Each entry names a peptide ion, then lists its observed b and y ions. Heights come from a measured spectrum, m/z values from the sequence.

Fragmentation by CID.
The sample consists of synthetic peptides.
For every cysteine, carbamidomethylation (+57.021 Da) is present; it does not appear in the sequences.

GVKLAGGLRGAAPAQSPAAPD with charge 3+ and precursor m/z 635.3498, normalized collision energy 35
231.098,1.00 "y(2)"
470.225,0.12 "y(5)"
526.335,0.25 "b(6)"
674.396,0.12 "b(15)^2"
717.912,0.62 "b(16)^2"
801.957,0.25 "b(18)^2"
837.476,0.25 "b(19)^2"
853.405,0.12 "y(9)"

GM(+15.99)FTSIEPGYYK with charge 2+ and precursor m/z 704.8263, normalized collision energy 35
205.064,0.03 "b(2)"
310.176,0.12 "y(2)"
352.133,0.07 "b(3)"
435.224,0.03 "y(7)^2"
453.180,0.11 "b(4)"
473.239,0.01 "y(3)"
530.261,0.02 "y(4)"
540.212,0.06 "b(5)"
602.798,0.06 "y(10)^2"
627.314,1.00 "y(5)"
653.296,0.17 "b(6)"
676.316,0.02 "y(11)^2"
756.356,0.59 "y(6)"
782.339,0.26 "b(7)"
869.440,0.28 "y(7)"
936.413,0.01 "b(9)"
956.472,0.39 "y(8)"
1057.520,0.27 "y(9)"
1099.476,0.18 "b(10)"
1204.589,0.25 "y(10)"
1262.540,0.04 "b(11)"

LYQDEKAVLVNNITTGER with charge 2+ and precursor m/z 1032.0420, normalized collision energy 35
361.183,0.03 "y(3)"
405.213,0.02 "b(3)"
462.231,0.05 "y(4)"
502.262,0.02 "y(9)^2"
520.240,0.06 "b(4)"
563.278,0.16 "y(5)"
649.283,0.08 "b(5)"
676.362,0.06 "y(6)"
707.904,0.04 "y(13)^2"
772.426,0.12 "y(14)^2"
777.378,0.08 "b(6)"
790.405,0.13 "y(7)"
829.939,0.04 "y(15)^2"
848.415,0.26 "b(7)"
893.968,0.09 "y(16)^2"
904.448,0.62 "y(8)"
947.483,0.42 "b(8)"
975.500,0.08 "y(17)^2"
1003.517,0.57 "y(9)"
1060.567,0.17 "b(9)"
1116.601,1.00 "y(10)"
1159.636,0.23 "b(10)"
1215.669,0.57 "y(11)"
1273.679,0.03 "b(11)"
1286.706,0.69 "y(12)"
1387.722,0.03 "b(12)"
1414.801,0.20 "y(13)"
1500.806,0.05 "b(13)"
1543.844,0.10 "y(14)"
1601.853,0.02 "b(14)"
1658.871,0.05 "y(15)"
1702.901,0.01 "b(15)"
1888.965,0.03 "b(17)"

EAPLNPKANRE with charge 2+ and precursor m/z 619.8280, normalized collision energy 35
414.720,0.05 "y(7)^2"
418.204,0.02 "y(3)"
489.242,0.05 "y(4)"
519.788,1.00 "y(9)^2"
525.267,0.04 "b(5)"
546.301,0.06 "b(10)^2"
555.307,0.21 "y(10)^2"
714.389,0.39 "y(6)"
828.432,0.10 "y(7)"
941.516,0.02 "y(8)"
1038.569,0.03 "y(9)"

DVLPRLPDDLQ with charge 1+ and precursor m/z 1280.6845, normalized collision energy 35
581.341,0.04 "b(5)"
694.425,0.05 "b(6)"
791.477,0.11 "b(7)"
906.504,0.63 "b(8)"
953.505,0.07 "y(8)"
1021.531,1.00 "b(9)"
1066.589,0.04 "y(9)"
1134.615,0.06 "b(10)"
1165.658,0.68 "y(10)"

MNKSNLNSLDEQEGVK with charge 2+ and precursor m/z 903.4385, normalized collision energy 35
303.203,0.08 "y(3)"
374.186,0.05 "b(3)"
432.245,0.08 "y(4)"
461.218,0.08 "b(4)"
501.755,0.05 "b(9)^2"
559.269,0.08 "b(10)^2"
560.304,0.21 "y(5)"
575.261,0.05 "b(5)"
616.312,0.05 "y(11)^2"
673.333,0.03 "y(12)^2"
687.820,0.11 "b(12)^2"
688.345,0.29 "b(6)"
689.346,0.71 "y(6)"
716.849,0.05 "y(13)^2"
752.341,0.05 "b(13)^2"
780.852,0.63 "b(14)^2"
802.388,0.34 "b(7)"
804.373,0.53 "y(7)"
830.386,0.16 "b(15)^2"
837.918,0.45 "y(15)^2"
889.420,0.05 "b(8)"
917.457,0.13 "y(8)"
1002.504,0.11 "b(9)"
1004.490,0.58 "y(9)"
1117.531,0.47 "b(10)"
1118.532,1.00 "y(10)"
1231.616,0.34 "y(11)"
1246.573,0.13 "b(11)"
1345.659,0.34 "y(12)"
1374.632,0.05 "b(12)"
1432.691,0.68 "y(13)"
1503.674,0.16 "b(13)"
1560.696,0.05 "b(14)"
1659.764,0.08 "b(15)"

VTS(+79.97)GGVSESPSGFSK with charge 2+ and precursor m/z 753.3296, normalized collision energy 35
234.145,0.05 "y(2)"
368.122,0.03 "b(3)"
381.213,0.04 "y(3)"
425.143,0.03 "b(4)"
438.235,0.07 "y(4)"
463.217,0.01 "y(9)^2"
482.165,0.03 "b(5)"
512.751,0.05 "y(10)^2"
525.267,0.05 "y(5)"
541.262,0.01 "y(11)^2"
569.772,0.01 "y(12)^2"
581.233,0.05 "b(6)"
622.320,0.50 "y(6)"
653.272,0.04 "y(13)^2"
668.265,0.03 "b(7)"
703.795,0.46 "y(14)^2"
709.352,0.82 "y(7)"
797.308,0.04 "b(8)"
838.394,0.26 "y(8)"
884.340,0.05 "b(9)"
925.426,1.00 "y(9)"
1024.495,0.15 "y(10)"
1068.425,0.01 "b(11)"
1081.516,0.06 "y(11)"
1138.537,0.09 "y(12)"
1272.514,0.04 "b(13)"
1305.536,0.06 "y(13)"
1359.546,0.01 "b(14)"

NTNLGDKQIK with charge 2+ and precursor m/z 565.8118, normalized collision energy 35
216.098,0.32 "b(2)"
260.197,0.09 "y(2)"
330.141,0.18 "b(3)"
388.255,0.14 "y(3)"
401.245,0.05 "y(7)^2"
436.217,0.09 "b(8)^2"
443.225,0.32 "b(4)"
458.267,0.55 "y(8)^2"
492.759,0.23 "b(9)^2"
500.246,0.27 "b(5)"
508.790,0.73 "y(9)^2"
516.350,0.82 "y(4)"
615.273,0.36 "b(6)"
631.377,0.09 "y(5)"
688.399,1.00 "y(6)"
801.483,0.36 "y(7)"
871.427,0.18 "b(8)"
915.526,0.41 "y(8)"
984.511,0.45 "b(9)"